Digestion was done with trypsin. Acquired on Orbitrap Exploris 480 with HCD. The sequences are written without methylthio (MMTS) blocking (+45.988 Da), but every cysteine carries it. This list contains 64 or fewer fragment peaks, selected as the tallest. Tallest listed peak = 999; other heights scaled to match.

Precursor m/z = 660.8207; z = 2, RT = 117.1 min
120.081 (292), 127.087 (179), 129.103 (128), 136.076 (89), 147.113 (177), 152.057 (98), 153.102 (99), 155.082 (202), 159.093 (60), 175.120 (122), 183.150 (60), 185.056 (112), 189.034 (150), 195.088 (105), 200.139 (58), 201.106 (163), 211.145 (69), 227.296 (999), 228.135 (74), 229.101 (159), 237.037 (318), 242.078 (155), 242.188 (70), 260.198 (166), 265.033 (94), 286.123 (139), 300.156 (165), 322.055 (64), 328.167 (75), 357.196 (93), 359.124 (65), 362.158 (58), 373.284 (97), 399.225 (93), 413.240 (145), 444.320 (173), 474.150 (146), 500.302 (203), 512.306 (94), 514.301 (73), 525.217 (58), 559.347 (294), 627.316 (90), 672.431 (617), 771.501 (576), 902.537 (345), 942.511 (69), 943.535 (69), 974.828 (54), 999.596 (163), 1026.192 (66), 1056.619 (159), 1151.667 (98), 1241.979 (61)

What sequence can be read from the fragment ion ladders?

The precursor m/z of 660.8207 at charge 2+ translates to a neutral mass of 1319.627 Da.

y ions read from the C-terminal end; the starting point is water plus a proton (19.018):
y1 147.113: +128.095 = K
y2 260.198: +113.085 = L/I
y3 373.284: +113.086 = L/I
y4 444.320: +71.036 = A
y5 559.347: +115.027 = D
y6 672.431: +113.084 = L/I
y7 771.501: +99.070 = V
y8 902.537: +131.036 = M
y9 999.596: +97.059 = P
y10 1056.619: +57.023 = G
From: last y ion; to: whole peptide (MH+); difference: 264.02 = a gap consistent with C(+45.99) + D

b-ion series, N-terminus onward, starting at 1.007 (a proton):
b2 265.033: +264.026 = a gap consistent with C(+45.99) + D
b3 322.055: +57.022 = G

These steps get as far as (264.026 Da)GPMVLDALLK, leaving the gaps open. Mass does not tell L from I, so L stands for either.

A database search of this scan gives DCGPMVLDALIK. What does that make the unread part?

Gap 264.026 -> DC[+45.9877] (264.024)
Whole peptide: calculated 1319.629 Da, measured 1319.627.

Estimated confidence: almost certain
Explained peaks: 127.087 -> int GP-CO, 129.103 -> y1-H2O, 147.113 -> y1, 155.082 -> int GP, 201.106 -> int PM-CO, 229.101 -> int PM, 237.037 -> a2, 242.188 -> y2-H2O, 260.198 -> y2, 265.033 -> b2, 286.123 -> int GPM, 300.156 -> int LDA, 322.055 -> b3, 373.284 -> y3, 399.225 -> int VLDA, 413.240 -> int LDAL, 444.320 -> y4, 500.302 -> y9 2+, 559.347 -> y5, 627.316 -> int PMVLDA, 672.431 -> y6, 771.501 -> y7, 902.537 -> y8, 999.596 -> y9, 1056.619 -> y10